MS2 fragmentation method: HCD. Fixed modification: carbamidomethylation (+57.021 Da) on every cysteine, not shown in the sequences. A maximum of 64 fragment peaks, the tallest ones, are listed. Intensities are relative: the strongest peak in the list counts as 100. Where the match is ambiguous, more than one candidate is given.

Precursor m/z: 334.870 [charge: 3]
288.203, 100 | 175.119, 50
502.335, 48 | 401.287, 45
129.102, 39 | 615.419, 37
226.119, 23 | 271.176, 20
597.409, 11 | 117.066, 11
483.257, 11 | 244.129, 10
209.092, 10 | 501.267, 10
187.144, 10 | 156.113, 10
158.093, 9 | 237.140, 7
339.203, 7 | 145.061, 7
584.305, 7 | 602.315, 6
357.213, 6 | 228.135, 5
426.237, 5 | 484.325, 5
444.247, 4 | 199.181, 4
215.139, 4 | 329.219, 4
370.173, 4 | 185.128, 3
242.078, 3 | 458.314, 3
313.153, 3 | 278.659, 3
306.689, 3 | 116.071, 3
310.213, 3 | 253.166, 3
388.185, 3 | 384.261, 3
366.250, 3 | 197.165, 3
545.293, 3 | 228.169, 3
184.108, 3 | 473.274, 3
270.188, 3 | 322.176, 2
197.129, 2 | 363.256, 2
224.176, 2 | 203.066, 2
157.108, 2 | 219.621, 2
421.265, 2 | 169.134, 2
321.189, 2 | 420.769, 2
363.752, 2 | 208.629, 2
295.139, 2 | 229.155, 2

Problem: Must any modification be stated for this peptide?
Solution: None.

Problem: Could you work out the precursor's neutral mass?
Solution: 1001.588 Da, calculated as (m/z − 1.00728) × 3.

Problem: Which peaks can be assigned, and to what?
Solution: 117.07 (a2), 145.06 (b2), 157.11 (y1-H2O), 158.09 (y1-NH3), 175.12 (y1), 187.14 (internal-LT-CO), 197.13 (internal-LT-H2O), 203.07 (internal-SD), 215.14 (internal-LT), 242.08 (b3-H2O), 244.13 (internal-DK), 271.18 (y2-NH3), 288.20 (y2), 357.21 (internal-DKL), 363.26 (y6-H2O 2+), 370.17 (b4-H2O), 384.26 (y3-NH3), 388.19 (b4), 401.29 (y3), 420.77 (y7-H2O 2+), 421.27 (y7-NH3 2+), 444.25 (internal-SDKL), 473.27 (a5), 483.26 (b5-H2O), 484.33 (y4-H2O), 501.27 (b5), 502.34 (y4), 584.31 (b6-H2O), 597.41 (y5-H2O), 602.32 (b6), 615.42 (y5)

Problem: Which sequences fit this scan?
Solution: GSDKLTILR
Confidence: almost certain, 99%

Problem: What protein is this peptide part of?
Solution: Ficolin-1 (FCN1, O00602), residues 43 to 51; the same sequence is also encoded elsewhere (other genes: 1).

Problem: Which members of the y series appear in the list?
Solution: y1, y2, y3, y4 and y5.

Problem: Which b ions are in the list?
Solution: b2, b4, b5 and b6.

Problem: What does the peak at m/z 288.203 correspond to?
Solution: That's y2 at m/z 288.203, in other words the last 2 residues (LR), charge 1+.